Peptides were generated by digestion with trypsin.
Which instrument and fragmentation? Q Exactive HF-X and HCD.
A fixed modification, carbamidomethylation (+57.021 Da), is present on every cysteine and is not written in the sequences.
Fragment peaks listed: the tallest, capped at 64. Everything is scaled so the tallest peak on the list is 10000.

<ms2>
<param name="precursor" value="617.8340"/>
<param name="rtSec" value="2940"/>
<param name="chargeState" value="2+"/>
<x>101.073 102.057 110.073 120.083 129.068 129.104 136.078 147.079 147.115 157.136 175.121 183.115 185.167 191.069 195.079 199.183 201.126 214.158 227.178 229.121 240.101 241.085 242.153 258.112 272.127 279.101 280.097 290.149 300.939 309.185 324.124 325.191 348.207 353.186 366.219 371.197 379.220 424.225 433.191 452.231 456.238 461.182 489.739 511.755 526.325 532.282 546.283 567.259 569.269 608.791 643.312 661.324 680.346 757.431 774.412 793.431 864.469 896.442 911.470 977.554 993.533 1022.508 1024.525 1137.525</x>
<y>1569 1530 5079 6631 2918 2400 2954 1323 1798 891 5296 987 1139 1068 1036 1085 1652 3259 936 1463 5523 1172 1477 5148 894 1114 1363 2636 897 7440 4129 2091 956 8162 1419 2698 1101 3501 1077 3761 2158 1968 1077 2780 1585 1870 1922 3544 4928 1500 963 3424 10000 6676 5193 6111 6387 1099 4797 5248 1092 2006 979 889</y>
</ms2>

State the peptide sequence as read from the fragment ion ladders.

The precursor's neutral mass is 1233.653 Da, given m/z 617.8340 and charge 2+.

y ladder, starting at 19.018 for water plus a proton, read from the C-terminus:
y1 175.121: +156.103 = R
y3 452.231: +277.110 = a gap that may be N + Y (this step gives no order)
y4 567.259: +115.028 = D
y5 680.346: +113.087 = L/I
y6 793.431: +113.085 = L/I
y7 864.469: +71.038 = A
y8 977.554: +113.085 = L/I
Between the last y ion and the whole peptide (MH+): 257.11 = a gap that may be A + W, or E + Q (this step gives no order)

b ladder, starting at 1.007 for a proton, read from the N-terminus:
b2 258.112: +257.105 = a gap that may be A + W, or E + Q (this step gives no order)
b3 371.197: +113.085 = L/I

Partial sequence: [gap 257.105]LALLD[gap 277.110]R. Leu and Ile weigh the same, so both are written L.

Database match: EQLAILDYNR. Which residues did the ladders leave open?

Gap 257.105 -> EQ (257.101)
Gap 277.110 -> YN (277.106)
Peptide mass: 1233.635 Da (calculated).

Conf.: 99%
Fragment assignments:
101.073: imm Q
102.057: a1
136.078: imm Y
175.121: y1
240.101: b2-H2O
241.085: b2-NH3
258.112: b2
353.186: b3-H2O
371.197: b3
424.225: b4-H2O
452.231: y3
567.259: y4
680.346: y5
793.431: y6
864.469: y7
977.554: y8